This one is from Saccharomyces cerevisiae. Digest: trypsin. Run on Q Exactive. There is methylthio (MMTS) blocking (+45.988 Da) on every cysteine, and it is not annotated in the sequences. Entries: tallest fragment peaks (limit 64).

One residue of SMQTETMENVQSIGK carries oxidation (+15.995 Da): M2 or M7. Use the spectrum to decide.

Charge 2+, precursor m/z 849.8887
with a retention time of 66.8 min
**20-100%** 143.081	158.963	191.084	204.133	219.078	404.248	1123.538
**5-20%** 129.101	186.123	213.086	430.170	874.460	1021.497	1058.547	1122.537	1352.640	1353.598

Take b(2) at 219.078, y(9) at 1021.497 and y(12) at 1352.640: this evidence fits M7 and not M2. site: M7 | peptide: SMQTETM(+15.99)ENVQSIGK.

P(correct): 99%
Interpreted peaks: 204.13 -> y(2); 404.25 -> y(4); 219.08 -> b(2); 191.08 -> a(2); 1123.54 -> y(10) 13C; 1021.50 -> y(9); 874.46 -> y(8); 129.10 -> y(1)-H2O; 1352.64 -> y(12); 1122.54 -> y(10); 1058.55 -> y(10)-CH4SO; 186.12 -> y(2)-H2O; 430.17 -> b(4)-H2O